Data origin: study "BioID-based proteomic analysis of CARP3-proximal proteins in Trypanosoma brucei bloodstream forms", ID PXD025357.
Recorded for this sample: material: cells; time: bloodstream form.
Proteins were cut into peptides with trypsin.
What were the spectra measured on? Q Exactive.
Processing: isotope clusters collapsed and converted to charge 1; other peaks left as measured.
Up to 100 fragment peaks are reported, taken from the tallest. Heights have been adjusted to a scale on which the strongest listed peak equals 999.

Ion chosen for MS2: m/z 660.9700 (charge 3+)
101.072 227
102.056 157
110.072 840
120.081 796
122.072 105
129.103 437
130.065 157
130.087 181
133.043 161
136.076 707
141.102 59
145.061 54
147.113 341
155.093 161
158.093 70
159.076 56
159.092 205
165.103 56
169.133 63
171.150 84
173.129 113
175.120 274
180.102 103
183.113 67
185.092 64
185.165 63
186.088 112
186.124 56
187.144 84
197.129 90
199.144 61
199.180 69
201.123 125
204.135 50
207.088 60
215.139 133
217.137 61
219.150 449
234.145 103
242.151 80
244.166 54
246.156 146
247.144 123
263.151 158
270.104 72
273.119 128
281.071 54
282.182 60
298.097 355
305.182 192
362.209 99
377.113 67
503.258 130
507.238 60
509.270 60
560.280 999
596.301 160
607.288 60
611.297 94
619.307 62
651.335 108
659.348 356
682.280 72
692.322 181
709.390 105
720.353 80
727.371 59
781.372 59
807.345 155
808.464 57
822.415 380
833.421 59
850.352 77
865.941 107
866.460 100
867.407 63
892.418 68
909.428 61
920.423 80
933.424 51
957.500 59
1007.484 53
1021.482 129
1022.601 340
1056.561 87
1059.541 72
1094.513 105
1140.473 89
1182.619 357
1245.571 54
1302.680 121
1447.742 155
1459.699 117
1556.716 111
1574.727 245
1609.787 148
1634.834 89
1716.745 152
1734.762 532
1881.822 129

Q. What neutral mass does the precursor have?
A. 1979.888 Da, from (m/z − 1.00728) × 3.

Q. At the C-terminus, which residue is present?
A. K (lysine).

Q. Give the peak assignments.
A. immonium H at 110.072, immonium F at 120.081, y17 at 1734.762, a2 at 219.150, y1-18 at 129.103, y1 at 147.113, y16 at 1574.727, y3 at 305.182, y1-17 at 130.087, y8 at 692.322, immonium C(cam) at 133.043, y9 at 807.345, y17-18 at 1716.745, y18 at 1881.822, y11 at 1021.482, int GGAS at 273.119, b2 at 247.144, y15 at 1459.699, int GGA at 186.088, y16-18 at 1556.716, y2 at 234.145, y10 at 920.423, int C[Carbamidomethyl]DT at 377.113, y5 at 507.238, y13 at 1245.571

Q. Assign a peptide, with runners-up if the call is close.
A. {"VFC[Carbamidomethyl]DTLSHTIDGGASDASK": "high"}